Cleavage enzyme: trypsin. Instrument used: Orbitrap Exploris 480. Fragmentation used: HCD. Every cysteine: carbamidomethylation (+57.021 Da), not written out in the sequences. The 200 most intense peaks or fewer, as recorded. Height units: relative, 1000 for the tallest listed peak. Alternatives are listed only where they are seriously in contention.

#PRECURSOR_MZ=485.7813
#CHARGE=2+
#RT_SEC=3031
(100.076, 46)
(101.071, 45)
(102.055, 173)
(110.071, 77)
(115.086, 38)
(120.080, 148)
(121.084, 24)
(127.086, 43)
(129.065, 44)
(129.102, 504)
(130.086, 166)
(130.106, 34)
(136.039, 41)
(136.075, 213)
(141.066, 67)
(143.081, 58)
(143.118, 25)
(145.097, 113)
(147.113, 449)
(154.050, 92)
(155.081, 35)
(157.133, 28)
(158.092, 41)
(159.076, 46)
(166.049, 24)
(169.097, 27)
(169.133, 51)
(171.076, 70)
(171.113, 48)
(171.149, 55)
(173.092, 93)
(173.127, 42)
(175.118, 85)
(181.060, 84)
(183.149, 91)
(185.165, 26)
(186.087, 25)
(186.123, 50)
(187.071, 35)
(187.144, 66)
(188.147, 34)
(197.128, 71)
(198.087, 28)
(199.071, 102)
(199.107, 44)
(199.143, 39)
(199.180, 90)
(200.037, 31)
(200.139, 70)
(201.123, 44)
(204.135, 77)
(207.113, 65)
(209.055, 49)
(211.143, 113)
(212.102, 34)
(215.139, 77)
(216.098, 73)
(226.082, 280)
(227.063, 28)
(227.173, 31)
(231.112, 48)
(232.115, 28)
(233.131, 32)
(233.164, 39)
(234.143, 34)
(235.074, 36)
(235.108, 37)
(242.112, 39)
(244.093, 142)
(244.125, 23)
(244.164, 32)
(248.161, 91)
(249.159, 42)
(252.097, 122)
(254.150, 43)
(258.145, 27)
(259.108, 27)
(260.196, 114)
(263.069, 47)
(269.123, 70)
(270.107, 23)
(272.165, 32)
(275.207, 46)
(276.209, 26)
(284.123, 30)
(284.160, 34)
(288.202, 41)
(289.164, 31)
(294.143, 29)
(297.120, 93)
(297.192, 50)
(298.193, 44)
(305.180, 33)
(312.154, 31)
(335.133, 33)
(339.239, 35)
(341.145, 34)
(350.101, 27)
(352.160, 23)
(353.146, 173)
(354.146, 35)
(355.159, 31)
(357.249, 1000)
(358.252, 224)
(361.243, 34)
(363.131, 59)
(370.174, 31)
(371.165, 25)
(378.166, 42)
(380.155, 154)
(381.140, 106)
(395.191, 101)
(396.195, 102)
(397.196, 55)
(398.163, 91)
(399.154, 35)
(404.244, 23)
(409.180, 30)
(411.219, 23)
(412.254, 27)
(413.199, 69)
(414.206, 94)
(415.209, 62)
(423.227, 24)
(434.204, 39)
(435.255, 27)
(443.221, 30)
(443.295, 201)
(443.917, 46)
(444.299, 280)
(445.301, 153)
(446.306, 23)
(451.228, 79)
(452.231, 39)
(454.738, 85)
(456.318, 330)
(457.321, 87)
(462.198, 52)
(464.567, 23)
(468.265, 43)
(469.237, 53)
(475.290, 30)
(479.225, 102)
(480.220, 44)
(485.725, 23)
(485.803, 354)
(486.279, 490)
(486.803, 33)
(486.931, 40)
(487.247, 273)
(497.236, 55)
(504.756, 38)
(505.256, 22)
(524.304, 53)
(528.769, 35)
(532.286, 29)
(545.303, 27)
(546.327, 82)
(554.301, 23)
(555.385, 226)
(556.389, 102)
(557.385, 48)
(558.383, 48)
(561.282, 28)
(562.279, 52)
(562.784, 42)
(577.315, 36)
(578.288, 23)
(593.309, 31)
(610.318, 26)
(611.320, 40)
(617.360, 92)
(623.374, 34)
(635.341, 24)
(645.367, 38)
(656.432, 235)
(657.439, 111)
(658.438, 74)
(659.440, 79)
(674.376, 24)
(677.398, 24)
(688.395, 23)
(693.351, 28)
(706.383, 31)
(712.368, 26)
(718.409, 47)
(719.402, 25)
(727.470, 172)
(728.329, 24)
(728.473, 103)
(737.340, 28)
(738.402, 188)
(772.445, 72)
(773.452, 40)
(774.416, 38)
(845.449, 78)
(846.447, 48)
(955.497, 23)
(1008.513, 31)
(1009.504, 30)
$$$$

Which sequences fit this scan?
{"ENATVVPLK": "99%"}

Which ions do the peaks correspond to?
a1 102.06, y1-H2O 129.10, y1-NH3 130.09, y1-H2O isotope 130.11, y1 147.11, a2 216.10, b2-H2O 226.08, b2-NH3 227.06, b2 244.09, y2 260.20, b3-H2O 297.12, y3-H2O 339.24, y3 357.25, y3 isotope 358.25, b4-H2O 398.16, b4-NH3 399.15, y8-H2O++ 412.25, y4 456.32, y4 isotope 457.32, b5-H2O 497.24, y5 555.39, y5 isotope 556.39, y6 656.43, y6 isotope 657.44, y6 2nd isotope 658.44, b7-H2O 693.35, y7 727.47, y7 isotope 728.47

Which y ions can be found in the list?
y1, y2, y3, y4, y5, y6 and y7.

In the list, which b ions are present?
b2.